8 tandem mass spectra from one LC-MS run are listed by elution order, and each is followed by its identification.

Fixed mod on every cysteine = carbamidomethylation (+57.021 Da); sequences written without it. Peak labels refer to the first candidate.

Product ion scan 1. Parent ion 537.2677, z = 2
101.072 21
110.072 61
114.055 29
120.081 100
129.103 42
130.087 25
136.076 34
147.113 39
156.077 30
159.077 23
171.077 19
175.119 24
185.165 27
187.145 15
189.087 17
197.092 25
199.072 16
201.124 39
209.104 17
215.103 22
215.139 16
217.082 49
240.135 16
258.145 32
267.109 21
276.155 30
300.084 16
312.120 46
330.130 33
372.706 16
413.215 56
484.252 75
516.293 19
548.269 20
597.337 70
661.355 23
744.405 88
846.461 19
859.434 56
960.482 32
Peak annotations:
mz,ion
110.072,immonium H
120.081,immonium F
129.103,y1-H2O+
130.087,y1-NH3+
147.113,y1+
209.104,internal AH
258.145,y2-H2O+
267.109,internal HE
276.155,y2+
372.706,y6++
413.215,y3+
484.252,y4+
597.337,y5+
744.405,y6+
Best hit: (carb)-ATNFLAHEK (90%)
Chemical formula: C47H72N14O15
Monoisotopic mass: 1072.5302 Da
Intensity explained: 49%

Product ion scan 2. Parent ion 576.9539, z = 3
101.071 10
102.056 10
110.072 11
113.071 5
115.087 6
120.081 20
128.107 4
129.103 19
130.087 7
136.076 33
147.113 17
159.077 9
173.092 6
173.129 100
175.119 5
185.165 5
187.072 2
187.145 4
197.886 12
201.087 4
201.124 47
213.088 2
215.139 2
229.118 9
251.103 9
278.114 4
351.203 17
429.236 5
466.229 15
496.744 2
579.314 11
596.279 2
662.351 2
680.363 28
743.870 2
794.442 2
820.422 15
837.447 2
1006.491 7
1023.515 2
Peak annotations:
mz,ion
102.056,immonium E
120.081,immonium F
129.103,y1-H2O+
130.087,y1-NH3+
136.076,immonium Y
147.113,y1+
159.077,internal GE-CO
173.129,a2+
187.072,internal GE
187.145,internal TL-CO
201.124,b2+
215.139,internal TL
229.118,internal ID
278.114,internal YN
351.203,y3+
429.236,b4+
466.229,y4+
579.314,y5+
662.351,y6-H2O+
680.363,y6+
820.422,y7-NH3+
837.447,y7+
1006.491,y9-NH3+
1023.515,y9+
Best hit: TVIDYNGER(cit)TLDGFK (98%)
Chemical formula: C76H117N19O27
Monoisotopic mass: 1727.8366 Da
Intensity explained: 82%

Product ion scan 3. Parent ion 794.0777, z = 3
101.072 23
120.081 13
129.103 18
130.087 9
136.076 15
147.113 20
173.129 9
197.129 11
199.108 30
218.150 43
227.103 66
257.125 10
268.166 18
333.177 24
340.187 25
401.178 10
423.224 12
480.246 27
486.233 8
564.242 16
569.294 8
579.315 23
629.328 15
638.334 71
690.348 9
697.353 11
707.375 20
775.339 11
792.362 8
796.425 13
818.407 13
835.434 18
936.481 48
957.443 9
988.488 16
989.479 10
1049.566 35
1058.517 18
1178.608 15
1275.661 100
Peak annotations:
mz,ion
101.072,immonium Q
120.081,immonium F
129.103,y1-H2O+
130.087,y1-NH3+
136.076,immonium Y
147.113,y1+
197.129,internal VP
199.108,internal PE-CO
218.150,y2+
227.103,internal PE
257.125,internal QQ
333.177,y3+
340.187,internal PEL
401.178,b4+
480.246,y4+
564.242,b5+
569.294,internal PELTQ
579.315,y5+
629.328,y11-H2O++
638.334,y11++
690.348,y6-NH3+
697.353,internal PELTQQ
707.375,y6+
775.339,b7-NH3+
792.362,b7+
818.407,y7-NH3+
835.434,y7+
936.481,y8+
988.488,b9-H2O+
989.479,b9-NH3+
1049.566,y9+
1178.608,y10+
1275.661,y11+
Best hit: GSQQYR(cit)ALTVPELTQQVFDAK (90%)
Chemical formula: C105H166N28O35
Monoisotopic mass: 2379.2070 Da
Intensity explained: 90%

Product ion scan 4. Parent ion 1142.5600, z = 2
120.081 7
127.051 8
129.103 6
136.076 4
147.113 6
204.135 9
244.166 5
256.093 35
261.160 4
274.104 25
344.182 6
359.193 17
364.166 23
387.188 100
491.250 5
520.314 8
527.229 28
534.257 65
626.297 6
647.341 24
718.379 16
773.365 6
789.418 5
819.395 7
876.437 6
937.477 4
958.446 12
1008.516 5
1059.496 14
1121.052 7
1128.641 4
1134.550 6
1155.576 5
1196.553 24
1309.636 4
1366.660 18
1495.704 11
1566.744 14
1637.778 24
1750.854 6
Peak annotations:
mz,ion
120.081,immonium F
129.103,y1-H2O+
136.076,immonium Y
147.113,y1+
204.135,y2+
256.093,b2-H2O+
261.160,internal LF
274.104,b2+
359.193,a3+
364.166,y3+
387.188,b3+
527.229,y4+
534.257,b4+
626.297,y5+
647.341,b5+
718.379,b6+
773.365,y6+
789.418,b7+
819.395,y15++
958.446,y8+
1059.496,y9+
1196.553,y10+
1309.636,y11+
1366.660,y12+
1495.704,y13+
1566.744,y14+
1637.778,y15+
1750.854,y16+
Best hit: (carb)-TELFIAAEGIHTGQFVYCGK (99%)
Chemical formula: C103H154N26O31S
Monoisotopic mass: 2283.0994 Da
Intensity explained: 88%

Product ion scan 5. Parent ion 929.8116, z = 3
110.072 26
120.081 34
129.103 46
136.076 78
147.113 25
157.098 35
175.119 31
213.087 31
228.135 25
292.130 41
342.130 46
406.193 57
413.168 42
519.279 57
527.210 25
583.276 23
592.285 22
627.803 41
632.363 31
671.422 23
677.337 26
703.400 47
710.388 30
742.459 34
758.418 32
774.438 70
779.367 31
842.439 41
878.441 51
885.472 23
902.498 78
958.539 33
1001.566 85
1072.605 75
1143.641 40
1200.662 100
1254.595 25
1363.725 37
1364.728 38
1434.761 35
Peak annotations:
mz,ion
129.103,y1-H2O+
136.076,immonium Y
147.113,y1+
213.087,internal PD
228.135,internal LN
292.130,internal AYG
342.130,internal PDE
406.193,y4+
413.168,internal PDEA
519.279,y5+
583.276,b10-H2O++
592.285,b10++
627.803,b11++
632.363,y6+
677.337,b12++
703.400,y7+
710.388,b6-H2O+
758.418,y16-H2O++
774.438,y8+
842.439,b7+
885.472,y9-NH3+
902.498,y9+
1001.566,y10+
1072.605,y11+
1143.641,y12+
1200.662,y13+
1254.595,b11+
1363.725,y14+
1364.728,y14+ isotope
1434.761,y15+
Best hit: (carb)-ELNKSINPDEAVAYGAAVQAAILSGDK (99%)
Chemical formula: C120H195N33O43
Monoisotopic mass: 2786.4087 Da
Intensity explained: 81%

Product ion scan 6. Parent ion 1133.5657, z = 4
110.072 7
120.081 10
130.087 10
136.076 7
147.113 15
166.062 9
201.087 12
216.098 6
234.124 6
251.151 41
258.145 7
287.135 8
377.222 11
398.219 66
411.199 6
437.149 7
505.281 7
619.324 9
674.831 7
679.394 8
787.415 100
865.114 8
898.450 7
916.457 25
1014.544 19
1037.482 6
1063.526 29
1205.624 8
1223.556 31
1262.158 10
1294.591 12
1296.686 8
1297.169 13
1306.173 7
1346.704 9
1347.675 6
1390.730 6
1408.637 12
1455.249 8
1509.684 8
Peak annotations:
mz,ion
110.072,immonium H
120.081,immonium F
130.087,y1-NH3+
136.076,immonium Y
147.113,y1+
201.087,internal AE
216.098,internal TN
251.151,b2+
258.145,internal SVA
287.135,internal TNA
377.222,y3+
398.219,b3+
411.199,internal PANQ
437.149,internal CFE
505.281,y4+
619.324,y5+
679.394,b6+
787.415,y7+
898.450,y8-H2O+
916.457,y8+
1014.544,b9+
1063.526,y9+
1205.624,b21++
1223.556,y10+
1262.158,b22++
1294.591,y11+
1297.169,b23-NH3++
1346.704,b24-NH3++
1390.730,b25++
1408.637,y12+
1455.249,b26++
1509.684,y13+
Best hit: IHFPLATYAPVISAEK(carb)AYHEQLSVAEITNACFEPANQMVK (90%)
Chemical formula: C204H312N52O61S2
Monoisotopic mass: 4530.2352 Da
Intensity explained: 90%

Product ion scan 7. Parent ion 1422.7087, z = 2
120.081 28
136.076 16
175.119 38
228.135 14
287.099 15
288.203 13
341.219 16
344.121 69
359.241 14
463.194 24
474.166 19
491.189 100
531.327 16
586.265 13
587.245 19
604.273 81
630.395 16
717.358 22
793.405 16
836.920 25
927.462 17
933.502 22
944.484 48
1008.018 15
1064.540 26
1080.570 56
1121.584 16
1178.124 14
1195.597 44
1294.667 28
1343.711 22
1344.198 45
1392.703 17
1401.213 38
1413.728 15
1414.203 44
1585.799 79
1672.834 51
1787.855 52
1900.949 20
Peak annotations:
mz,ion
120.081,immonium F
175.119,y1+
228.135,internal IN
287.099,b3+
288.203,y2+
341.219,internal LIN
344.121,b4+
359.241,y3+
463.194,a5+
491.189,b5+
531.327,y5+
586.265,b6-H2O+
604.273,b6+
630.395,y6+
717.358,b7+
793.405,y15++
836.920,y16++
927.462,b9-NH3+
933.502,y9+
944.484,b9+
1064.540,y20++
1080.570,y10+
1195.597,y11+
1294.667,y12+
1414.203,precursor-NH3++
1585.799,y15+
1672.834,y16+
1787.855,y17+
1900.949,y18+
Best hit: (carb)-DGAGFLINLIDSPGHVDFSSEVTAALR (99%)
Chemical formula: C125H194N34O42
Monoisotopic mass: 2843.4090 Da
Intensity explained: 81%

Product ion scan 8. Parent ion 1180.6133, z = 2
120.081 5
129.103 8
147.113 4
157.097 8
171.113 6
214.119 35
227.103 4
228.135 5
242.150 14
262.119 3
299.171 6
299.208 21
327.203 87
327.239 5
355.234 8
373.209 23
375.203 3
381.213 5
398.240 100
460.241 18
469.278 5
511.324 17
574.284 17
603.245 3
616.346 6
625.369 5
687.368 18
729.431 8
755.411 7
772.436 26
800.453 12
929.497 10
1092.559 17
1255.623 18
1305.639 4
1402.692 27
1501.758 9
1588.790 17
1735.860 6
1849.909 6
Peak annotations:
mz,ion
120.081,immonium F
129.103,a1+
147.113,y1+
157.097,b1+
171.113,internal GL
214.119,b2+
227.103,internal PE
228.135,internal LN
242.150,internal GLA
262.119,internal NF
299.171,internal ALN
299.208,a3+
327.203,b3+
355.234,internal GLAL
373.209,y3+
375.203,internal LNF
398.240,b4+
460.241,y4+
511.324,b5+
574.284,y5+
603.245,internal FYYE
625.369,b6+
687.368,y6+
755.411,b7-NH3+
772.436,b7+
800.453,y7+
929.497,y8+
1092.559,y9+
1255.623,y10+
1402.692,y11+
1501.758,y12+
1588.790,y13+
1735.860,y14+
1849.909,y15+
Best hit: (carb)-LGLALNFSVFYYEILNSPEK (99%)
Chemical formula: C112H166N24O32
Monoisotopic mass: 2359.2100 Da
Intensity explained: 94%

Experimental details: The sample analysed here came from Homo sapiens. Conditions of this sample: material: saliva; clinical group: healthy; fraction: 1. Digestion protease: trypsin. Peptides were fragmented with HCD.